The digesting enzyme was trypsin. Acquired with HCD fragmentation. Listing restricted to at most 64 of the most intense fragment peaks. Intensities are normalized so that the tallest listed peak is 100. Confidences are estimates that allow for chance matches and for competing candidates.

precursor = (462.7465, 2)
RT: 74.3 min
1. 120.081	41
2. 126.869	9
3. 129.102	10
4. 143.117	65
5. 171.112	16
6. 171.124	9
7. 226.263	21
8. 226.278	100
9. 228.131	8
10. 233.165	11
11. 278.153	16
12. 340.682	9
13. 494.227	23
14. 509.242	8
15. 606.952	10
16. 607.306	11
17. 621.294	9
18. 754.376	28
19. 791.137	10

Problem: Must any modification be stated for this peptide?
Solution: No reportable modification.

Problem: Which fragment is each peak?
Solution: {"120.081": "immonium F", "129.102": "y1-H2O", "143.117": "a2", "171.112": "b2", "278.153": "y2", "494.227": "y4", "607.306": "y5", "754.376": "y6"}

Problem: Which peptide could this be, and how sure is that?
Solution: {"GIFLTDMK": 0.98}

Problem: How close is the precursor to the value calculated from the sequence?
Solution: The calculated m/z comes out at 462.7466, for an error of -0.2 ppm.

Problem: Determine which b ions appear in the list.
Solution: b2.

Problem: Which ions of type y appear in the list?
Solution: y2, y4, y5 and y6.

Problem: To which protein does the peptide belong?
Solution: DNA-directed RNA polymerase subunit beta'' (rpoC2, Q7PCJ6, Chlamydomonas reinhardtii), residues 328 to 335.